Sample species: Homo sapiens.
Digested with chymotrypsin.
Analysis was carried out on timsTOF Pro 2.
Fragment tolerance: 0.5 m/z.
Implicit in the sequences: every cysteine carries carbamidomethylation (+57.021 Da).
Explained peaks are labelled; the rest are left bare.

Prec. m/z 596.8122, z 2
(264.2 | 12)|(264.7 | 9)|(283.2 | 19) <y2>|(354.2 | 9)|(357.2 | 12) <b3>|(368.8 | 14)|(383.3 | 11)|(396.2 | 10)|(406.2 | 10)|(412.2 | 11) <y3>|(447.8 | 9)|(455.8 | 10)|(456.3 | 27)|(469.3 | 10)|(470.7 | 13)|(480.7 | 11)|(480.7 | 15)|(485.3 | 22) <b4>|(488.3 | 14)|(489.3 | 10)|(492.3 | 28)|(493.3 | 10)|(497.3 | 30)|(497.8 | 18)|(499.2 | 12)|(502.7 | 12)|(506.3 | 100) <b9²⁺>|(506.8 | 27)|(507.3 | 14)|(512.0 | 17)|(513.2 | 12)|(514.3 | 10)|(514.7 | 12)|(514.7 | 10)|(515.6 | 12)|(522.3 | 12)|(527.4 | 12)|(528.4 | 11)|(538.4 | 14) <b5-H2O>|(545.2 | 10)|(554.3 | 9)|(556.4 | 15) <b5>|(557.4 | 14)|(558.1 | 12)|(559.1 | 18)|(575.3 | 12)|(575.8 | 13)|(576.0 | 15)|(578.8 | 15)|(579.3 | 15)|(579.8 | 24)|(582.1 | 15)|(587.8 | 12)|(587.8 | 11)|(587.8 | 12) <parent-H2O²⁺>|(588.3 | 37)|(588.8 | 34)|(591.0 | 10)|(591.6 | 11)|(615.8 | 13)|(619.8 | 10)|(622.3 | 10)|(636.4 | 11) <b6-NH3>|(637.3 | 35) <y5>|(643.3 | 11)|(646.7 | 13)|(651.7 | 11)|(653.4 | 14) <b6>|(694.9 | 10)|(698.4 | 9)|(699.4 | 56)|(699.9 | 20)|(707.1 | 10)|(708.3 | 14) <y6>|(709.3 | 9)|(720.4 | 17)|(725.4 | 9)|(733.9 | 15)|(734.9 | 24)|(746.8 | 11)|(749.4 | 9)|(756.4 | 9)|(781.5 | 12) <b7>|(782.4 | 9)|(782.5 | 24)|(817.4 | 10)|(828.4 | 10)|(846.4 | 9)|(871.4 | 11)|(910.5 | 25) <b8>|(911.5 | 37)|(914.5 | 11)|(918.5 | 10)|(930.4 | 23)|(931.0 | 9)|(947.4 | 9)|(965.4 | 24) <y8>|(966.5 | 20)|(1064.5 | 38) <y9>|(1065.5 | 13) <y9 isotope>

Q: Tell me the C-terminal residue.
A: Tyrosine, symbol Y.

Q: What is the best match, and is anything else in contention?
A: KVEKAPQETY
Conf.: firm